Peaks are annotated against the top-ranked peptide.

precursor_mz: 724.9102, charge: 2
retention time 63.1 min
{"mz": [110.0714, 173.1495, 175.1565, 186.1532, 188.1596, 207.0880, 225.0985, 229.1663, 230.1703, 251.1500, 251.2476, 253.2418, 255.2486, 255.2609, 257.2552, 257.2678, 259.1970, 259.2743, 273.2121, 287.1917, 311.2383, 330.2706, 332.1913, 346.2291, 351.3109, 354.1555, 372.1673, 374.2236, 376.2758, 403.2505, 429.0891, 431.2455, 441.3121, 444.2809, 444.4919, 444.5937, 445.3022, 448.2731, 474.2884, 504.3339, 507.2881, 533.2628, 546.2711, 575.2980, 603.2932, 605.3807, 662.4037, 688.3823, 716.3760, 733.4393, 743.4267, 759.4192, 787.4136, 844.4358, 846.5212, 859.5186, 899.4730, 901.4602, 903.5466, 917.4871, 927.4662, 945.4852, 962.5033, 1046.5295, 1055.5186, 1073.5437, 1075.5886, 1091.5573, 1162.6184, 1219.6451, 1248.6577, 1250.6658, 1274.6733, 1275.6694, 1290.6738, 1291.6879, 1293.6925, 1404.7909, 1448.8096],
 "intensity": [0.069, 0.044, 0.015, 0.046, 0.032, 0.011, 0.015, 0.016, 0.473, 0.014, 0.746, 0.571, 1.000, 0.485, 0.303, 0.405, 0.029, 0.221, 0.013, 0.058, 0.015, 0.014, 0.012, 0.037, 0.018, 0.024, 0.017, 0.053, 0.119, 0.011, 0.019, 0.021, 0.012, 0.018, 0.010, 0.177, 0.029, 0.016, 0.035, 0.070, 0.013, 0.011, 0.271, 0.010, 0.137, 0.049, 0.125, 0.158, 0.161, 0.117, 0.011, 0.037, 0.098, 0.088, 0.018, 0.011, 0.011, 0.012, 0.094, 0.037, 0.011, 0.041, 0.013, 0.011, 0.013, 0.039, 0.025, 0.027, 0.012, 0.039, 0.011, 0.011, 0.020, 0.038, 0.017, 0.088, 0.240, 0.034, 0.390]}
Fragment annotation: 376.2758 (y1 +K[+229.1629]) | 504.3339 (y2 +Q) | 605.3807 (y3 +T) | 662.4037 (y4 +G) | 733.4393 (y5 +A) | 846.5212 (y6 +L) | 903.5466 (y7 +G) | 1075.5886 (y9 +GD) | 1162.6184 (y10 +S) | 287.1917 (b1 +[+229.1629]-G) | 374.2236 (b2 +S) | 431.2455 (b3 +G) | 546.2711 (b4 +D) | 603.2932 (b5 +G) | 716.3760 (b6 +L) | 787.4136 (b7 +A) | 844.4358 (b8 +G) | 945.4852 (b9 +T) | 1073.5437 (b10 +Q) | 927.4662 (b9-18) | 259.1970 (a1) | 346.2291 (a2) | 403.2505 (a3) | 575.2980 (a5) | 688.3823 (a6) | 759.4192 (a7) | 917.4871 (a9) | 1448.8096 (precursor) | 230.1703 (tag ion)
Candidate: [+229.1629]-GSGDGLAGTQK[+229.1629]
How sure: 0.99
Chemical formula: C55[13C]8H107N15[15N]2O21
Theoretical neutral mass: 1447.8037 Da
Share of listed intensity explained: 36%
Bond coverage: 10 of 10
Protein's organism: Cyprinodon variegatus
Measured neutral mass: 1447.806 Da
Order taken from the database: none

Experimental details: The biological source of the sample is Cyprinodon variegatus. Recorded for this sample: run type: fraction series; material: liver; sex: male; TMT mix: 5 ethinyl estradiol 100 ng/L pools and 5 solvent control (DMSO) pools; time: 7 days exposure. Peptides were produced with trypsin as the protease. MS/MS acquired on LTQ Orbitrap Elite.